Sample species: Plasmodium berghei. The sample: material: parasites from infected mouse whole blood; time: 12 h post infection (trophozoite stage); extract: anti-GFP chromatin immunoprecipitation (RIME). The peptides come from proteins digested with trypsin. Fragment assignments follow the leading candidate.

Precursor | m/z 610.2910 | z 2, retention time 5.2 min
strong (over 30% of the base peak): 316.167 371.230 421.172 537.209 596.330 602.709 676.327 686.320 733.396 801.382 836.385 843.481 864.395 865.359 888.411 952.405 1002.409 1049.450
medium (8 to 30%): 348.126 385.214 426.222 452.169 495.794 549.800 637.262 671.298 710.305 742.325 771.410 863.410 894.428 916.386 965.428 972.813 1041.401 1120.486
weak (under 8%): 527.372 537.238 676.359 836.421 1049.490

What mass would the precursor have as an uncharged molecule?
The neutral mass is 1218.567 Da, from (m/z − 1.00728) × 2.

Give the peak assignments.
y5: 637.262
y7 +DI: 865.359
y8 +S: 952.405
y9 +P: 1049.450
y10 +A: 1120.486

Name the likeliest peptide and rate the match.
1. VAPSDIEEGM[+15.9949]R (high, 99%)

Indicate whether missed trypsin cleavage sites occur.
None present.

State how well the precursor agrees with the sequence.
We calculate m/z 610.2848, so the error is +10.2 ppm.

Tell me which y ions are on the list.
y5, y7, y8, y9 and y10.

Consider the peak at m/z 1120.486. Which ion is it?
That peak, m/z 1120.486, is y10: the last 10 residues (APSDIEEGMR), charge 1+.